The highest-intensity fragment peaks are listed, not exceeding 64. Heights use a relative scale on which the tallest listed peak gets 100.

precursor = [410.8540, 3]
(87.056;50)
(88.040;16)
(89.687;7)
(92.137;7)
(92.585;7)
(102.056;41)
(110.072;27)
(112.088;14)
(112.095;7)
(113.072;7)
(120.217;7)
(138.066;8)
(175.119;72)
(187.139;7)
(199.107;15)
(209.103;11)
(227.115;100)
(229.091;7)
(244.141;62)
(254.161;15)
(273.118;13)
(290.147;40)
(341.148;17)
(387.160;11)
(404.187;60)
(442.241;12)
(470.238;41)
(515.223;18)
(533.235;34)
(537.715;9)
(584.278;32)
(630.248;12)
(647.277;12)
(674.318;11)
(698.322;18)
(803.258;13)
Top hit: SRPENNENDR, probability 99%
Mods: none
Chemical formula: C46H75N19O21
Calculated monoisotopic mass: 1229.5385 Da
Explained intensity: 83%
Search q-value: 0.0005
Peak annotations: 227.12 is b(2)-NH3 | 175.12 is y(1) | 244.14 is b(2) | 404.19 is y(3) | 87.06 is immonium N | 470.24 is b(4) | 102.06 is immonium E | 290.15 is y(2) | 533.24 is y(4) | 584.28 is b(5) | 698.32 is b(6) | 515.22 is y(4)-H2O | 341.15 is b(6)-NH3²⁺ | 88.04 is immonium D | 254.16 is int(RP) | 112.09 is immonium R-NH3 | 273.12 is y(2)-NH3 | 442.24 is a(4) | 647.28 is y(5) | 630.25 is y(5)-NH3 | 387.16 is y(3)-NH3 | 229.09 is int(NN)

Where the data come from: Digestion: trypsin. Peptide fragmentation: HCD.